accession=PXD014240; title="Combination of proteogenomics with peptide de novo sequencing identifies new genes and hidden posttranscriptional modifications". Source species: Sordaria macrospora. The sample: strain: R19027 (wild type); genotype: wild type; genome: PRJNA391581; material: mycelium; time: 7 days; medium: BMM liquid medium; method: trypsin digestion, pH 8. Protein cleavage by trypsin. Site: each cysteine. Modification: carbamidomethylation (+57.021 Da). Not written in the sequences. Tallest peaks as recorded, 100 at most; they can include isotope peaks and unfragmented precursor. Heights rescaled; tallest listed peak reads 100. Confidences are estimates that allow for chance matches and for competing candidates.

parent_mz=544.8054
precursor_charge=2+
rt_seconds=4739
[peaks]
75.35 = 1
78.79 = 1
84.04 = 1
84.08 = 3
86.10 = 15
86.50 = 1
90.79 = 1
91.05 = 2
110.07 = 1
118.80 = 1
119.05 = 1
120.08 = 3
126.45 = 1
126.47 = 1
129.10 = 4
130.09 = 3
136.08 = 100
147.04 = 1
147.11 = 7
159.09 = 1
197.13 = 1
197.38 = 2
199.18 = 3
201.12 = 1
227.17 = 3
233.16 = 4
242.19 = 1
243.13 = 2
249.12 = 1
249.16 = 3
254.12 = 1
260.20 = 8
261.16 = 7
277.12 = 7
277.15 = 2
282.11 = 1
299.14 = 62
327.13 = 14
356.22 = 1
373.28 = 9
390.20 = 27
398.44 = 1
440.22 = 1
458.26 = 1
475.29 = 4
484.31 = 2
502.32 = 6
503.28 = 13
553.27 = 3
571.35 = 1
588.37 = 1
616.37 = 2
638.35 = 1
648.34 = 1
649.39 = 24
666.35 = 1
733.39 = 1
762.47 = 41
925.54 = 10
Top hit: YYIFELLK
Confidence: 0.99
Mods: none; Elemental formula: C56H81N9O13; Precursor mass error: +0.8 ppm; Bonds covered: 7 of 7; Source protein: Casein kinase II subunit alpha (SMACR_02854, A0A8S8ZX55); Residues: 128-135; Taxon: Sordaria macrospora; Order not shown by the fragments: none
Fragment annotation: y1 +K = 147.11, y2 +L = 260.20, y3 +L = 373.28, y4 +E = 502.32, y5 +F = 649.39, y6 +I = 762.47, y7 +Y = 925.54, b2 +YY = 327.13, b3 +I = 440.22, y1-H2O = 129.10, y1-NH3 = 130.09, y2-H2O = 242.19, y4-H2O = 484.31, a2 = 299.14, internal-LL-CO = 199.18, internal-LL = 227.17, internal-IF-CO = 233.16, internal-EL = 243.13, internal-FE-CO = 249.12, internal-YI-CO = 249.16, internal-IF = 261.16, internal-FE = 277.12, internal-YI = 277.15, internal-ELL = 356.22, internal-IFE = 390.20, internal-IFEL = 503.28, internal-YIFE = 553.27, imm(E-H2O) = 84.04, imm(K-NH3) = 84.08, imm(L/I) = 86.10, imm(F) = 120.08, imm(Y) = 136.08